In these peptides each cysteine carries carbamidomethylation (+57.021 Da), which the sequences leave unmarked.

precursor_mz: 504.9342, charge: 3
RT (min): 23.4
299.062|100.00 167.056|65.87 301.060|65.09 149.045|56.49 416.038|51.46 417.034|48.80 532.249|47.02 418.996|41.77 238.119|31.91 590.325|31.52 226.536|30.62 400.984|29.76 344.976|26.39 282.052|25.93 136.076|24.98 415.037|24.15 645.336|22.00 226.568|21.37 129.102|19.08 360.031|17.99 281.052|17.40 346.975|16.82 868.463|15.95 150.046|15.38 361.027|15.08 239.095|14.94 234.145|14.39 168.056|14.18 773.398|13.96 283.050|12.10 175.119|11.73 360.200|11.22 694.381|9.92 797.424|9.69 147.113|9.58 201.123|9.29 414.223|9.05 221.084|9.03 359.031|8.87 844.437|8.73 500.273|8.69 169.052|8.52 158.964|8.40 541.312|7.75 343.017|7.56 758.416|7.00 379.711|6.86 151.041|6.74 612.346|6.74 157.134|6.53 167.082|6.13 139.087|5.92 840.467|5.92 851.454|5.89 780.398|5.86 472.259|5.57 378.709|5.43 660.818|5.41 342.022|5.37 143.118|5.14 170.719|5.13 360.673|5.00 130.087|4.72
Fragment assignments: 175.119 y(1), 238.119 y(4)++, 360.200 y(3), 532.249 y(5), 541.312 b(5), 612.346 b(6), 645.336 y(6), 773.398 y(8), 780.398 b(8)-NH3, 797.424 b(8), 840.467 a(9), 851.454 b(9)-NH3, 868.463 b(9)
Sequence: GDRVLAQGAIGDNAR
ID confidence: 99%
Other candidates: none found
Modified residues: none | Error: +0.2 ppm | Matched intensity: 17% | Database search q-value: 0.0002 | Order not fixed by the main ion series: G1-L5, N13-A14

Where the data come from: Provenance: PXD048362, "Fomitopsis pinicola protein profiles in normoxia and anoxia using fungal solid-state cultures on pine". Organism: Fomitopsis pinicola. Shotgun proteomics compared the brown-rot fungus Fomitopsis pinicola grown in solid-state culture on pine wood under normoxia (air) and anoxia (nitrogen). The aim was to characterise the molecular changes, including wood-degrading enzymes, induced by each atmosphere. Protease: trypsin. Spectrometer: Orbitrap Exploris 480.